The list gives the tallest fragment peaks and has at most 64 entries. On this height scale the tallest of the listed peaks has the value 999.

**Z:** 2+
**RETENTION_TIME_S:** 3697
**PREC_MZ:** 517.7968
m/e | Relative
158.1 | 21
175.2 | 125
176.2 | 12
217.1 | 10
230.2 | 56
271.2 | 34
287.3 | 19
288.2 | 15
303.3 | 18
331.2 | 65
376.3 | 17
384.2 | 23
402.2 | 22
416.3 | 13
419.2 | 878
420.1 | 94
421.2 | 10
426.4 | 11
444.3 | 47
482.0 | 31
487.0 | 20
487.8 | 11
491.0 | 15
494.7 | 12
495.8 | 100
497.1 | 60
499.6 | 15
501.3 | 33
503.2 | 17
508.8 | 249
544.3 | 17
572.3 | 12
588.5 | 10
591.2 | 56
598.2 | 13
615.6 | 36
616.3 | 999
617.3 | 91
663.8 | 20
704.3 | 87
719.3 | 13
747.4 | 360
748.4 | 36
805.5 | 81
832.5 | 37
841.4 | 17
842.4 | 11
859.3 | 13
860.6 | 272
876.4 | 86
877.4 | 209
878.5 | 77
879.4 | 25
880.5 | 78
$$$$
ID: (+229.16)-TLGDMIR
ID confidence: 0.99
Other possibilities: none
Mods: a TMT 6/10/11-plex tag on the N-terminus
Molecular formula: C41[13C]4H80N11[15N]O13S
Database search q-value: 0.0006
Protein match: Dipeptidyl peptidase 1 (CTSC, P53634)
Organism: Homo sapiens
Peptide ends: one end was not made by the enzyme
Stretches of unproven order: none
Annotation: {"y1-NH3": 158.1, "y1": 175.2, "y2-NH3": 271.2, "b1": 331.2, "y3-NH3": 402.2, "y3": 419.2, "y3 isotope": 420.1, "b2": 444.3, "b3": 501.3, "parent-H2O++": 508.8, "y5": 591.2, "b4": 616.3, "b4 isotope": 617.3, "y6": 704.3, "b5": 747.4, "b5 isotope": 748.4, "a6": 832.5, "b6": 860.6}

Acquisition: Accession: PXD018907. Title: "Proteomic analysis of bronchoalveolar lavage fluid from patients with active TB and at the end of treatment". In terms of species, the sample is from Homo sapiens. BALF supernatant filtered, concentrated, albumin/IgG depleted, acetone precipitated, FASP trypsin digestion, TMT 10-plex labelling, pooled, C18 StageTip high-pH fractionation (10 fractions); nanoLC C18, Orbitrap Fusion Lumos, positive DDA SPS-MS3. Sample details: material: bronchoalveolar lavage fluid supernatant; mixed groups: active TB pretreatment and end of treatment in one TMT set; extract: albumin and IgG depleted, C18 StageTip fractionated peptides; fraction: fraction 3. Proteins were subjected to digestion with trypsin. Spectra from Orbitrap Fusion Lumos, fragmentation method CID. MS2 resolution: low (0.5 m/z tolerance).